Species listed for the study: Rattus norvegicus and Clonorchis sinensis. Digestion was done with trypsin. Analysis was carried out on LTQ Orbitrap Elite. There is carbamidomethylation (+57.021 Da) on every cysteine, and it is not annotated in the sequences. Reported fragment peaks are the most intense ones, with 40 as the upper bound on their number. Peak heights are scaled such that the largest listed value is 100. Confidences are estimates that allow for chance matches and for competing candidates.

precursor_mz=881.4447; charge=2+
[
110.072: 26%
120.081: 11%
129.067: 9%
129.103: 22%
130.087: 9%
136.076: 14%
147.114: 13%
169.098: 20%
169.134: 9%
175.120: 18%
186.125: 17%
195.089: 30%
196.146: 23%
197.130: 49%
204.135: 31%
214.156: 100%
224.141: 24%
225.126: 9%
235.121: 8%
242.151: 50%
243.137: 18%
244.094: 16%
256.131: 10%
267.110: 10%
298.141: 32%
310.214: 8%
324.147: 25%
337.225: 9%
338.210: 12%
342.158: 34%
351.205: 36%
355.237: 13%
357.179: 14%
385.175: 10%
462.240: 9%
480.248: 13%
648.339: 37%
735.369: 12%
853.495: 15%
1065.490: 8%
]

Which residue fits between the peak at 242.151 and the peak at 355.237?
Observed difference: 113.086. Matching residue: leucine or isoleucine (L/I). Residue mass: 113.084.

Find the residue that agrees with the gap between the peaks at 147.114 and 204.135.
Measured gap 57.021 versus residue mass 57.021: a match to glycine (G).

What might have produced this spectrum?
QLIENVESNSPAEFGK, probability 0.99

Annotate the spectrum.
214.16 is a2, 242.15 is b2, 648.34 is y6, 351.21 is y3, 298.14 is internal PAE, 204.14 is y2, 224.14 is b2-H2O, 129.10 is y1-H2O, 169.10 is internal PA, 243.14 is internal IE, 186.13 is y2-H2O, 244.09 is internal EN, 357.18 is internal IEN, 355.24 is b3, 147.11 is y1, 480.25 is y4, 338.21 is b3-NH3, 735.37 is y7, 120.08 is immonium F, 385.18 is internal SPAE, 256.13 is internal SPA, 462.24 is y4-H2O, 225.13 is b2-NH3, 337.23 is b3-H2O, 130.09 is y1-NH3, 1065.49 is y10

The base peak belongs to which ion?
The peak at m/z 214.156 comes from a2, that is, the first 2 residues (QL), charge 1+, minus CO.

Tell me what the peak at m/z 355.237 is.
The signal at m/z 355.237 corresponds to b3, namely the first 3 residues (QLI), charge 1+.

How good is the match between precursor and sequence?
The m/z calculates to 881.4363, so the error is +9.5 ppm.

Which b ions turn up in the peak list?
b2 and b3.